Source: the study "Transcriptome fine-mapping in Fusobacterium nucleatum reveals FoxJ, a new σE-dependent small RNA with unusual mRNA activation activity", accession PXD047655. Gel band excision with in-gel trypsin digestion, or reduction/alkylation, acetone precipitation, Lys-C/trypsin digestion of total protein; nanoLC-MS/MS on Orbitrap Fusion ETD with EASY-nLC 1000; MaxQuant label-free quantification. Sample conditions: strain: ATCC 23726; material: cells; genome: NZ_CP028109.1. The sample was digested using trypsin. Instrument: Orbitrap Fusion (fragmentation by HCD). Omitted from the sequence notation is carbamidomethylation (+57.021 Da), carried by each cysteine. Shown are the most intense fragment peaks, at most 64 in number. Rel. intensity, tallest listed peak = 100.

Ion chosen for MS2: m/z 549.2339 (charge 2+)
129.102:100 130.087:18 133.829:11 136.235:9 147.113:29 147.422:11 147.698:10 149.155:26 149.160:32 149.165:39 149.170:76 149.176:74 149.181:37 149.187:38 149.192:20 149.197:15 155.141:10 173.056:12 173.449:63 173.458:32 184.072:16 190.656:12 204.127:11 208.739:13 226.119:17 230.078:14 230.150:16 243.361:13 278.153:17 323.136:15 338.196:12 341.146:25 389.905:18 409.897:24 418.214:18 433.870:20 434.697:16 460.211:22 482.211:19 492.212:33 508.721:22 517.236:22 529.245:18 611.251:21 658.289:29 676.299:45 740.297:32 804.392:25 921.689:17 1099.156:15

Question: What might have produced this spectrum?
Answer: NDKEEGM[Oxidation]MK - 90%; NDKEEGMM[Oxidation]K - 5%

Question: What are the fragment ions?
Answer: y1-18 129.102; y6-64 676.299; y8(2+) 492.212; y6 740.297; y1 147.113; b3-17 341.146; y7-64 804.392; y8-64(2+) 460.211; parent-64(2+) 517.236; y5 611.251; y4 482.211; y4-64 418.214; y1-17 130.087; y2 278.153; y7(2+) 434.697; b2 230.078

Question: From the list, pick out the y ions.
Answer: y1, y2, y4, y5, y6, y7 and y8.

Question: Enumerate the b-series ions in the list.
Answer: b2.

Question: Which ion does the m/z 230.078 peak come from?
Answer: The signal at m/z 230.078 corresponds to b2, namely the first 2 residues (ND), charge 1+.

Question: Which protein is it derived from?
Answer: MORN repeat protein (HMPREF0397_1518, D5RE83), residues 188 to 196.